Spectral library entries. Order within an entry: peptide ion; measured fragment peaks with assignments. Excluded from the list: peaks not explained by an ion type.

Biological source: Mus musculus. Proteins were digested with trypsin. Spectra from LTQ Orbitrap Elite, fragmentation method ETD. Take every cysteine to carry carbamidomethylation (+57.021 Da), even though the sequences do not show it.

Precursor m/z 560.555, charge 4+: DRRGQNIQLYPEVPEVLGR
```text
(159.100,0.84) <z1>
(175.118,0.10) <y1>
(289.161,0.37) <c2>
(329.206,0.09) <z3>
(428.272,0.53) <z4>
(493.269,0.13) <c8++>
(502.287,0.17) <c4>
(549.812,0.07) <c9++>
(557.316,0.63) <z5>
(630.343,0.56) <c5>
(679.860,0.30) <c11++>
(703.391,0.18) <z18+++>
(753.445,0.15) <z7>
(769.462,0.09) <y7>
(805.930,0.41) <z14++>
(806.439,0.55) <z14++ isotope>
(842.449,0.73) <c14++>
(869.968,0.13) <z15++>
(870.468,0.19) <z15++ isotope>
(882.479,0.15) <z8>
(906.974,0.48) <c15++>
(976.522,0.26) <z17++>
(1013.050,0.11) <c17++>
(1041.555,1.00) <c18++>
(1142.610,0.08) <z10>
(1256.692,0.11) <z11+H>
(1611.869,0.17) <z14+H>
(1682.882,0.07) <c14-H>
```
P(correct): 99%